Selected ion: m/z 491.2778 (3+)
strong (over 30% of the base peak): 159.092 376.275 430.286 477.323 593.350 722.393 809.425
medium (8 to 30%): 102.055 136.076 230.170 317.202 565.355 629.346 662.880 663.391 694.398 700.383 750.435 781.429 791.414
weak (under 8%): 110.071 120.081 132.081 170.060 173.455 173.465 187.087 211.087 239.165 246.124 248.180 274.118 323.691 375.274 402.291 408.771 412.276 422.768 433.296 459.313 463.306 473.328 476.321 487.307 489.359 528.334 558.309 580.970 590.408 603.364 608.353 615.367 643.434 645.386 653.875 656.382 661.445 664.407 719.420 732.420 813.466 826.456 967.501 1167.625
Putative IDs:
1. (+229.16)-SLYESWTK(+229.16), probability 0.99
Mods: a TMT 6/10/11-plex tag on the N-terminus and a TMT 6/10/11-plex tag on K8; Mass error: -0.6 ppm; Bonds covered: 7 of 7; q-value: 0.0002; Precursor neutral mass: 1470.812 Da; Order taken from the database: none
Matched peaks: 102.055 is immonium E, 136.076 is immonium Y, 159.092 is immonium W, 230.170 is whole tag, 239.165 is y2++, 246.124 is int. SW-CO, 274.118 is int. SW, 317.202 is b1, 323.691 is y3-NH3++, 376.275 is y1, 402.291 is a2, 412.276 is b2-H2O, 430.286 is b2, 459.313 is y2-H2O, 477.323 is y2, 565.355 is a3, 593.350 is b3, 645.386 is y3-H2O, 694.398 is a4, 722.393 is b4, 732.420 is y4-H2O, 750.435 is y4, 781.429 is a5, 791.414 is b5-H2O, 809.425 is b5

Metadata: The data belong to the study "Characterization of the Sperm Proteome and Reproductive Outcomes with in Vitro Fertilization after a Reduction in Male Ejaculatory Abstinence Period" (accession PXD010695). Sample origin: Homo sapiens. The sample: material: sperm from semen; clinical group: normal. The protease used was trypsin. The mass spectrometer used was Orbitrap Fusion, with HCD as the fragmentation method.